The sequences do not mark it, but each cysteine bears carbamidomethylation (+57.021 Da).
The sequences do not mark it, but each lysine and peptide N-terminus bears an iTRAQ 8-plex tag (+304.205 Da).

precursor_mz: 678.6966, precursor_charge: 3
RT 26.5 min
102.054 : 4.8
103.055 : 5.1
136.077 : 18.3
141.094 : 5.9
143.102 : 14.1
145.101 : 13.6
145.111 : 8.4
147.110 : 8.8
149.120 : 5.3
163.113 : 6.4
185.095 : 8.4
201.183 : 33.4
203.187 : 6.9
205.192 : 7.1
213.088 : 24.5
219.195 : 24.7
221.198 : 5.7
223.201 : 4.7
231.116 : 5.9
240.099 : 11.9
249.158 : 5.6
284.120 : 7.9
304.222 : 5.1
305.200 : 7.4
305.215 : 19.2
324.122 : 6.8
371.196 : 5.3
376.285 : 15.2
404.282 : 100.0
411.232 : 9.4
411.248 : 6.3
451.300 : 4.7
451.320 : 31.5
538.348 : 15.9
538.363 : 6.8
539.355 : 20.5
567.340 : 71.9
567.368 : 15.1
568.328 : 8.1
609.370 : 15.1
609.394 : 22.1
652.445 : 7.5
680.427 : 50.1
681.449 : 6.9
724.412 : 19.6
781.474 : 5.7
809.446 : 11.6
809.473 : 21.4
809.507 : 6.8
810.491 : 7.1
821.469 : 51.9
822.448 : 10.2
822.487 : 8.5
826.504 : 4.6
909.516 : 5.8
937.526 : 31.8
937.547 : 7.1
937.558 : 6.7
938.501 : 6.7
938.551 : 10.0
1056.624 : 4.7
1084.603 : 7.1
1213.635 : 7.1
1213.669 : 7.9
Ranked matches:
1. VYIEQFEPDASK: 0.99
Modifications: only the fixed ones | Monoisotopic mass: 2033.0931 Da | Precursor error: -12.3 ppm | Bond coverage: 11 of 11 | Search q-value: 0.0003 | Order not shown by the fragments: none
Explained peaks: 451.320 (y1 +K), 538.348 (y2 +S), 609.394 (y3 +A), 305.200 (y3 2+), 724.412 (y4 +D), 821.469 (y5 +P), 411.232 (y5 2+), 404.282 (b1 +V), 567.340 (b2 +Y), 680.427 (b3 +I), 809.473 (b4 +E), 937.526 (b5 +Q), 1084.603 (b6 +F), 1213.635 (b7 +E), 376.285 (a1), 539.355 (a2), 652.445 (a3), 781.474 (a4), 213.088 (int. PD), 371.196 (int. IEQ), 102.054 (immonium E), 136.077 (immonium Y), 305.215 (cleaved tag)

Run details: The sample derives from Arachis hypogaea. Recorded for this sample: run type: fraction series; material: shell; extract: high-pH reversed-phase peptide fraction; itraq channels: mixed treatment conditions. The digest was prepared with trypsin. Acquisition was done on TripleTOF 5600.